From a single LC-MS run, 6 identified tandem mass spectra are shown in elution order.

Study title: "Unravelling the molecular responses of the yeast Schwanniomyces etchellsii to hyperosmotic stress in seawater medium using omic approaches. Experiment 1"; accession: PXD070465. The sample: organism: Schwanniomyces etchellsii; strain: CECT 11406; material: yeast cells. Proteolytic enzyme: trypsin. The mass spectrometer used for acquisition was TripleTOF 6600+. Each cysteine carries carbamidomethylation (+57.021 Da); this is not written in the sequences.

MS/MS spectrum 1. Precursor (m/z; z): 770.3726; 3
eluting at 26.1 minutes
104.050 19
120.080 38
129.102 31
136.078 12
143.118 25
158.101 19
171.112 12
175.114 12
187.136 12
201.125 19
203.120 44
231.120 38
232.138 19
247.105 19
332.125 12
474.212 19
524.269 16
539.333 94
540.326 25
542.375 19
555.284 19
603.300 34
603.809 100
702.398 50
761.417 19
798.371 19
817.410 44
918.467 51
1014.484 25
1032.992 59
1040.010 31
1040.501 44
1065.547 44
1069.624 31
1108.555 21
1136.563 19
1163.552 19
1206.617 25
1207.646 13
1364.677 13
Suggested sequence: MVPTKPMCVEAFTDYPPLGR (90%)
Chemical formula: C103H161N25O29S3; Precursor mass error: -4.1 ppm; Share of listed intensity explained: 48%
Explained peaks: Imm-M 104.050, Imm-F 120.080, Imm-Y 136.078, internal-LG-CO 143.118, internal-LG 171.112, a2 203.120, b2 231.120, y2 232.138, y9-H2O 2+ 524.269, y5 539.333, y6 702.398, y7 817.410, y8 918.467, y18 2+ 1040.010, y9 1065.547, y10 1136.563, y12 1364.677

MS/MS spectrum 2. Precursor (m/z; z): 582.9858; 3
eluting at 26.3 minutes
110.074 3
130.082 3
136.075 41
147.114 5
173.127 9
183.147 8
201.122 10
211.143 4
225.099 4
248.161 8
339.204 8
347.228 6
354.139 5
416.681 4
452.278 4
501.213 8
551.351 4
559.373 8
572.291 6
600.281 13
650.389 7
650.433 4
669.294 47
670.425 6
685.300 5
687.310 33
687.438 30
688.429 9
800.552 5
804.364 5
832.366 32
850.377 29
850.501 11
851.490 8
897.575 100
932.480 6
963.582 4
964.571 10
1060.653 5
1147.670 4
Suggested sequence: HSEFVSYPIQLVVTK (99%)
Chemical formula: C82H127N19O23; Precursor mass error: +0.2 ppm; Share of listed intensity explained: 81%
Explained peaks: Imm-H 110.074, Imm-Y 136.075, y1 147.114, internal-VT-CO 173.127, internal-VT 201.122, internal-PI 211.143, b2 225.099, y2 248.161, internal-PIQ 339.204, y3 347.228, b3 354.139, b7-H2O 2+ 416.681, b4 501.213, y5 559.373, b5 600.281, b6-H2O 669.294, y6-NH3 670.425, b6 687.310, y6 687.438, b7-H2O 832.366, b7 850.377, y8 897.575, y9 1060.653, y10 1147.670

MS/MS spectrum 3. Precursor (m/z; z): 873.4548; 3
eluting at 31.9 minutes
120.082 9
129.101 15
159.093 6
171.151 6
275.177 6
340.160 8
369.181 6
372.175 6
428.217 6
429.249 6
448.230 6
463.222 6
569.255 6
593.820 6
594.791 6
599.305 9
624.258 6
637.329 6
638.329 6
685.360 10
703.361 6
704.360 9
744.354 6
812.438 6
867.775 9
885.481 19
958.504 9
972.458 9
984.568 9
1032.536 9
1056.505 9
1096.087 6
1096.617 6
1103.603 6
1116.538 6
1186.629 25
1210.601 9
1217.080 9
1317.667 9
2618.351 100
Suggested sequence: VVNDKFGIEEGLMTTVHSITATQK (90%)
Chemical formula: C114H188N30O38S; Precursor mass error: +0.2 ppm; Share of listed intensity explained: 39%
Explained peaks: Imm-F 120.082, y1-H2O 129.101, a2 171.151, internal-IEE 372.175, b4 428.217, y4-H2O 429.249, y11 2+ 593.820, b11 2+ 594.791, b6-H2O 685.360, b6 703.361, parent-NH3 3+ 867.775, y8 885.481, y18 2+ 958.504, y20 2+ 1096.087, y11 1186.629, y22 2+ 1210.601, y12 1317.667

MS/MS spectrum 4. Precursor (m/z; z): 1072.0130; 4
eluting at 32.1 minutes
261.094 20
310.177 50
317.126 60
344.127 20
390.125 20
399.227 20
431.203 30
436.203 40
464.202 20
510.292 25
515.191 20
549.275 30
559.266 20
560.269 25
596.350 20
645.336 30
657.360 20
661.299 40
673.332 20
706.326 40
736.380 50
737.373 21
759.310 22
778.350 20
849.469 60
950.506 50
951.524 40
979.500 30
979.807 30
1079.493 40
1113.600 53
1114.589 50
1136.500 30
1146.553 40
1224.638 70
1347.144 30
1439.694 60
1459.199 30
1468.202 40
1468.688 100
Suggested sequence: MGQFLEMEIGITGGEEDGVNNEHVQKESLYTLPETVYK (90%)
Chemical formula: C187H290N46O65S2; Precursor mass error: -0.3 ppm; Share of listed intensity explained: 53%
Explained peaks: y2 310.177, b3 317.126, a4 436.203, b4 464.202, y4 510.292, b5-H2O 559.266, y11 2+ 657.360, b6 706.326, y6 736.380, y7 849.469, y8 950.506, b9 1079.493, y9 1113.600, b10 1136.500, y21 2+ 1224.638, y25 2+ 1439.694, y26-H2O 2+ 1459.199, y26 2+ 1468.202

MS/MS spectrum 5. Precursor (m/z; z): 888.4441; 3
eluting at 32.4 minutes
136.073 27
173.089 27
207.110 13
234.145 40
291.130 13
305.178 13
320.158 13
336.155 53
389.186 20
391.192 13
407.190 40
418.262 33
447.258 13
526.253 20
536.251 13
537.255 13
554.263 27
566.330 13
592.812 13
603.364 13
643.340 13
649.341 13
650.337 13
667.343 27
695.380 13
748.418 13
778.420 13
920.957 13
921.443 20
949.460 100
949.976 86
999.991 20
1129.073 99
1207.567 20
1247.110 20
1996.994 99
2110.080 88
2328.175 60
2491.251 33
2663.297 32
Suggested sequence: TAYAFLVGSEALYRDDLSASDLASK (90%)
Chemical formula: C118H183N29O41; Precursor mass error: -0.8 ppm; Share of listed intensity explained: 65%
Explained peaks: b2 173.089, y2 234.145, y3 305.178, b3 336.155, b4-H2O 389.186, b4 407.190, y4 418.262, b5-H2O 536.251, b5 554.263, b6-H2O 649.341, b6 667.343, y17 2+ 920.957, y18 2+ 949.460, y21 2+ 1129.073, y19 1996.994, y20 2110.080, y22 2328.175, y23 2491.251

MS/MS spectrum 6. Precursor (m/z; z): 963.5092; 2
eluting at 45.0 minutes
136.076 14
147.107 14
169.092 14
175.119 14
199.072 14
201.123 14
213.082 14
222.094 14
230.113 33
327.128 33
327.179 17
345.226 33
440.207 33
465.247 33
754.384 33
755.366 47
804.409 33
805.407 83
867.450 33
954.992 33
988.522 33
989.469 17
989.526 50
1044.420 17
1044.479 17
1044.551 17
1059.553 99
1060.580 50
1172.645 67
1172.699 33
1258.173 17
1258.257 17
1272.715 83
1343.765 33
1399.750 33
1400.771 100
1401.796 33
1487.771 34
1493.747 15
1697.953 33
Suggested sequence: NDPLSGAVIAAIMQEAGLR (99%)
Chemical formula: C82H140N24O27S; Precursor mass error: -0.1 ppm; Share of listed intensity explained: 36%
Explained peaks: y1 175.119, b3 327.128, y3 345.226, b4 440.207, b8 754.384, y7 804.409, b9 867.450, parent-NH3 2+ 954.992, y9 988.522, y10 1059.553, y11 1172.645, y14 1399.750, b15-NH3 1493.747